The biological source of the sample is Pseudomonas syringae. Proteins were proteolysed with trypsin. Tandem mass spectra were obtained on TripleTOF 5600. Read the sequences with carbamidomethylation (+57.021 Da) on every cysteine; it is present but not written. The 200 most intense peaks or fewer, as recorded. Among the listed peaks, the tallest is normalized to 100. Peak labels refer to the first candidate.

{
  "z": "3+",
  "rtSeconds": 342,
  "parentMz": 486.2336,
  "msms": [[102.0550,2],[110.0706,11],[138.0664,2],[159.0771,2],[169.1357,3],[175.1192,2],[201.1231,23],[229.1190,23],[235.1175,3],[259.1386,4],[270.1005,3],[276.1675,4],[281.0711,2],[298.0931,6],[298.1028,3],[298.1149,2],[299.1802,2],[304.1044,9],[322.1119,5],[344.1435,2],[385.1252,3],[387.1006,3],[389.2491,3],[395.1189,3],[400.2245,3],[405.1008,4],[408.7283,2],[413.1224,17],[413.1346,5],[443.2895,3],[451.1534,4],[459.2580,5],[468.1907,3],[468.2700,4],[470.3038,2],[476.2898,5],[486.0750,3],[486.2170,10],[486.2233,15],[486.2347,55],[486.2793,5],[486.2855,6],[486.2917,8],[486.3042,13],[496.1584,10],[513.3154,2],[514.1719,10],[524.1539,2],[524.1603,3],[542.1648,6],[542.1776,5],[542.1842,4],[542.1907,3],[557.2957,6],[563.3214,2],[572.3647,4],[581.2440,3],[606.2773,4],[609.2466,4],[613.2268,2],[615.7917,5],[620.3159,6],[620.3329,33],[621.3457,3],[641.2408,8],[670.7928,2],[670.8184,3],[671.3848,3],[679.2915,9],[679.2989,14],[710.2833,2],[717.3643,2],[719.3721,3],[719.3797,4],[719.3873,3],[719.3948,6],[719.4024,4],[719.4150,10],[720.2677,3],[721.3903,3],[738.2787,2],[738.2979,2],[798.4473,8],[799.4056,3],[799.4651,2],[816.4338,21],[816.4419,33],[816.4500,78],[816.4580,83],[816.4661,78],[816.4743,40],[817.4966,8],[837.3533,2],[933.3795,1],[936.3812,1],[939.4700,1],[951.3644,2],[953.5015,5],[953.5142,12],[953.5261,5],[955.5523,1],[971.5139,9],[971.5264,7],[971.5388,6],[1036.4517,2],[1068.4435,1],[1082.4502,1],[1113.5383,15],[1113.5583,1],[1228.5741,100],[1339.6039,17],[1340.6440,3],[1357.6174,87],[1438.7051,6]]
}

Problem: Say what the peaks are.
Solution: 1228.57 y11 | 1357.62 y12 | 816.46 y8 | 486.23 prec 3+ | 620.33 y6 | 229.12 b2 | 201.12 a2 | 1339.60 y12-H2O | 413.12 internal DCH | 1113.54 y10 | 679.30 y12 2+ | 953.51 y9 | 110.07 imm. H | 798.45 y8-H2O | 641.24 b5 | 542.16 internal EDCH | 459.26 y4-NH3 | 476.29 y4 | 606.28 y11-NH3 2+ | 719.40 y7 | 276.17 y2 | 259.14 y2-NH3 | 389.25 y3 | 235.12 internal HP | 400.22 y8-NH3 2+ | 720.27 b6-H2O | 344.14 b3 | 408.73 y8 2+ | 563.32 y5 | 175.12 y1 | 670.79 y12-NH3 2+ | 837.35 b7 | 102.06 imm. E | 738.28 b6 | 1068.44 b10

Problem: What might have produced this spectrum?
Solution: VEDCHPVGSSITR
Probability: 0.99